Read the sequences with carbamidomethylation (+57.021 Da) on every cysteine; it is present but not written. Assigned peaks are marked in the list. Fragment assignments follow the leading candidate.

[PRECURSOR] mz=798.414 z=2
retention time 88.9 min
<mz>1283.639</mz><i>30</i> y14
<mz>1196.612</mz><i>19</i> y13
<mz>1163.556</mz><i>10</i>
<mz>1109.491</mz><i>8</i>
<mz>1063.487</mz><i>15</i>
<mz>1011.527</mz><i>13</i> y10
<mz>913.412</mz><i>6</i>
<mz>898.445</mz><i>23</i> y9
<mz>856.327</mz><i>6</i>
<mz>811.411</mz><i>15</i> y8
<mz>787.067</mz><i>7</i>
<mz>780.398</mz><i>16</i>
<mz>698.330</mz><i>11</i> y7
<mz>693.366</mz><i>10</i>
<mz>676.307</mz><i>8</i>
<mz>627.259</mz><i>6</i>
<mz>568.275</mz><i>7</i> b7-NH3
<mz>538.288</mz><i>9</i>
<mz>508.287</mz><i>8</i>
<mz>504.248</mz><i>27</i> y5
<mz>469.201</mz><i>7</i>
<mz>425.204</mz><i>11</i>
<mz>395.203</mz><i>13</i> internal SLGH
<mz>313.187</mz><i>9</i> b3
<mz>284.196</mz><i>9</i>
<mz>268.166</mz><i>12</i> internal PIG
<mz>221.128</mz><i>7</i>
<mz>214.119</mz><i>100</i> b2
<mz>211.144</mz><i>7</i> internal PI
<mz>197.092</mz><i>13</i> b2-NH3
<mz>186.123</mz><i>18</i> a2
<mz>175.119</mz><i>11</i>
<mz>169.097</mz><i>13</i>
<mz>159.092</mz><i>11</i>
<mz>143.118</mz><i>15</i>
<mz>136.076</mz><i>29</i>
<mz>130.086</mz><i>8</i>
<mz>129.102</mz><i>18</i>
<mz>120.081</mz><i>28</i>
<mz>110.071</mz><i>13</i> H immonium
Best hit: VNVSGGAISLGHPIGMS
Confidence: 0.99
Other contenders: -
Formula: C68H114N20O22S | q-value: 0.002 | Precursor neutral mass: 1594.813 Da | Stretches of unproven order: V1-N2, G5-A7, G11-H12, P13-S17

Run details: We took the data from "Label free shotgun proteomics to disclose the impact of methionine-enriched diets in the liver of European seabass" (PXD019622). Species of origin: Dicentrarchus labrax. Experimental condition: material: liver; time: 85 days of feeding. Protease for the digest: trypsin. Instrument for these spectra: Q Exactive.